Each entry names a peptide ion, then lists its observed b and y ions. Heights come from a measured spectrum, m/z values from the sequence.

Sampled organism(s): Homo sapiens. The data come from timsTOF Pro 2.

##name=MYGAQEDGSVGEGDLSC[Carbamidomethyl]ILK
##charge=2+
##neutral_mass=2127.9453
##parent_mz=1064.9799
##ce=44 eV
Mass|rel_int|assignment
373.2809|38|y3+
423.1697|59|b4+
533.3116|42|y4+
551.2283|30|b5+
620.3436|11|y5+
680.2708|35|b6+
733.4277|9|y6+
795.2978|54|b7+
852.3193|100|b8+
905.4761|45|y8+
1034.5187|12|y9+
1038.4197|29|b10+
1091.5402|22|y10+
1190.6085|18|y11+
1224.4838|47|b12+
1277.6406|21|y12+
1334.6620|11|y13+
1396.5321|10|b14+
1449.6890|40|y14+
1578.7316|24|y15+
1596.6482|36|b16+

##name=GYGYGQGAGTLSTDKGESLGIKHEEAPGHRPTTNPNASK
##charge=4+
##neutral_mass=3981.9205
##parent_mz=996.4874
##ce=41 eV
Mass|rel_int|assignment
278.1135|100|b3+
516.2776|25|y5+
626.2569|52|b6+
788.8950|51|y15++
811.3370|26|b9+
921.9457|51|y17++
985.9932|56|y18++
1071.0291|13|b22++
1328.1835|28|y25++
1385.6970|11|y26++
1479.7368|11|y28++

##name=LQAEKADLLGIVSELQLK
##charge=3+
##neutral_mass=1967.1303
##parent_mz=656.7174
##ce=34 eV
Mass|rel_int|assignment
242.1499|32|b2+
313.1870|40|b3+
388.2554|20|y3+
435.2400|41|b8++
442.2296|37|b4+
501.3395|53|y4+
520.2928|30|b10++
570.3246|19|b5+
576.8348|67|b11++
630.3821|34|y5+
641.3617|27|b6+
669.8850|82|b13++
717.4141|100|y6+
756.3887|42|b7+
816.4825|83|y7+
864.0011|77|y16++
869.4727|39|b8+
929.5666|8|y8+
982.5568|18|b9+
986.5881|31|y9+
1039.5782|35|b10+
1099.6721|72|y10+
1152.6624|35|b11+
1327.7832|8|y12+
1398.8203|9|y13+

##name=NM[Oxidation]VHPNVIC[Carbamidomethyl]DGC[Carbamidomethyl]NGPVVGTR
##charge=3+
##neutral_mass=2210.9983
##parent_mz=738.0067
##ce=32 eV
Mass|rel_int|assignment
262.0856|36|b2+
276.1666|28|y2+
314.6925|68|y6++
333.1881|85|y3+
343.2032|32|y7++
355.1580|39|b6++
361.1540|62|b3+
400.2247|43|y8++
404.6922|35|b7++
432.2565|57|y4+
461.2342|33|b8++
480.2400|19|y9++
498.2129|70|b4+
508.7507|8|y10++
531.3250|8|y5+
541.2495|18|b9++
566.2642|34|y11++
598.7630|41|b10++
627.2737|41|b11++
628.3777|72|y6+
646.2795|34|y12++
685.3992|100|y7+
702.8215|30|y13++
709.3086|29|b6+
764.3105|28|b13++
792.8212|43|b14++
799.4421|44|y8+
808.3770|51|b7+
809.3773|34|y15++
841.3476|58|b15++
890.8818|28|b16++
921.4611|81|b8+
959.4727|18|y9+
1016.4942|26|y10+
1081.4917|34|b9+
1131.5211|44|y11+
1196.5187|24|b10+
1253.5402|7|b11+
1291.5518|8|y12+
1413.5708|8|b12+
1527.6138|24|b13+

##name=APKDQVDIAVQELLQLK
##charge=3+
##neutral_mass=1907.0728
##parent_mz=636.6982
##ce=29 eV
Mass|rel_int|assignment
320.1767|100|b6++
372.2367|23|y6++
377.6901|54|b7++
388.2554|54|y3+
434.2322|42|b8++
469.7507|79|b9++
485.8002|24|y8++
501.3395|78|y4+
519.2849|45|b10++
540.2776|31|b5+
614.4236|45|y5+
639.3461|11|b6+
647.8355|52|b12++
743.4662|53|y6+
754.3730|9|b7+
867.4570|19|b8+
871.5247|71|y7+
938.4942|50|b9+
970.5931|12|y8+
1037.5626|9|b10+
1041.6302|58|y9+

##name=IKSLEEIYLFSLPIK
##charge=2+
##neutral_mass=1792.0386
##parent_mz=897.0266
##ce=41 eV
Mass|rel_int|assignment
357.2496|78|y3+
470.3337|82|y4+
557.3657|31|y5+
571.3450|100|b5+
700.3876|63|b6+
704.4341|49|y6+
817.5182|88|y7+
976.5350|35|b8+
1093.6656|15|y9+
1222.7081|40|y10+
1351.7507|16|y11+

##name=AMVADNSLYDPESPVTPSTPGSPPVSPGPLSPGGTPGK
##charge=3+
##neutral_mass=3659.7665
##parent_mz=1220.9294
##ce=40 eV
Mass|rel_int|assignment
402.2347|31|y4+
532.7904|85|y12++
576.3064|71|y13++
613.3304|35|y7+
674.3670|57|y15++
700.3624|46|y8+
722.8934|82|y16++
766.4094|91|y17++
802.3763|42|b8+
843.4465|94|y19++
965.4397|15|b9+
967.5208|32|y11+
986.0128|86|y22++
1036.5366|38|y23++
1064.5735|15|y12+
1080.4667|74|b10+
1134.5972|17|y25++
1151.6055|77|y13+
1178.1132|34|y26++
1242.6345|60|y27++
1291.1609|100|y28++
1306.5620|22|b12+
1347.7267|17|y15+
1348.6743|91|y29++
1393.5940|34|b13+
1430.2059|42|y30++
1444.7794|43|y16+
1589.7152|65|b15+
1685.8857|51|y19+
1690.7629|20|b16+

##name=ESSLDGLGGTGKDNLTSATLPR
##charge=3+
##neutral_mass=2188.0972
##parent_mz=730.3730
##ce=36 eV
Mass|rel_int|assignment
272.1717|36|y2+
486.3035|26|y4+
557.3406|63|y5+
636.8489|57|y12++
644.3726|100|y6+
687.3728|49|y13++
715.8835|91|y14++
722.8494|22|b15++
744.3943|60|y15++
745.4203|34|y7+
800.9363|79|y16++
816.3734|57|b9+
829.4470|12|y17++
852.4078|28|b18++
858.5043|24|y8+
886.9605|58|y18++
987.0186|74|y20++
1272.6907|34|y12+
1487.7812|11|y15+

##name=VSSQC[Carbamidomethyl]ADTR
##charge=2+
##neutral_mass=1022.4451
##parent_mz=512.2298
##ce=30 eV
Mass|rel_int|assignment
276.1666|60|y2+
391.1936|47|y3+
462.2307|73|y4+
622.2614|100|y5+
750.3199|62|y6+
837.3519|74|y7+
924.3840|24|y8+

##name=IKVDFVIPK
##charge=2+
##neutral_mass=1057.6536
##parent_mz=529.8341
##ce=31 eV
Mass|rel_int|assignment
242.1863|8|b2+
244.1656|9|y2+
341.2547|95|b3+
456.2816|21|b4+
456.3181|40|y4+
603.3501|34|b5+
603.3865|37|y5+
702.4185|100|b6+
718.4134|26|y6+
815.5026|30|b7+
817.4818|59|y7+
945.5768|31|y8+

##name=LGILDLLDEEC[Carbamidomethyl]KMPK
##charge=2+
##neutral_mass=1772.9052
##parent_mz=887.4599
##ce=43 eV
Mass|rel_int|assignment
244.1656|37|y2+
284.1969|23|b3+
375.2061|88|y3+
397.2809|27|b4+
503.3010|69|y4+
512.3079|40|b5+
625.3920|54|b6+
663.3317|100|y5+
738.4760|12|b7+
792.3743|11|y6+
853.5029|21|b8+
921.4169|65|y7+
982.5455|46|b9+
1036.4438|92|y8+
1149.5278|12|y9+
1262.6119|29|y10+
1377.6389|13|y11+
1399.7137|11|b12+
1490.7229|11|y12+
1530.7543|61|b13+

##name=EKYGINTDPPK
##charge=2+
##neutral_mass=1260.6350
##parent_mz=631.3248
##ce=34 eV
Mass|rel_int|assignment
341.2183|100|y3+
671.3359|34|y6+
841.4414|64|y8+
921.4312|91|b8+
1004.5048|45|y9+

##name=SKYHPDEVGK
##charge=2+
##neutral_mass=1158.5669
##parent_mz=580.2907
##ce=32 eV
Mass|rel_int|assignment
432.2453|70|y4+
516.2565|96|b4+
547.2722|31|y5+
644.3250|100|y6+
728.3362|15|b6+
781.3839|14|y7+
857.3788|41|b7+
1013.4687|41|b9+

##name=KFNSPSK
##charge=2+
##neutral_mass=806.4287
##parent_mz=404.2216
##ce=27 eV
Mass|rel_int|assignment
234.1448|4|y2+
276.1707|2|b2+
390.2136|1|b3+
418.2296|3|y4+
532.2725|100|y5+
661.3304|4|b6+
679.3409|97|y6+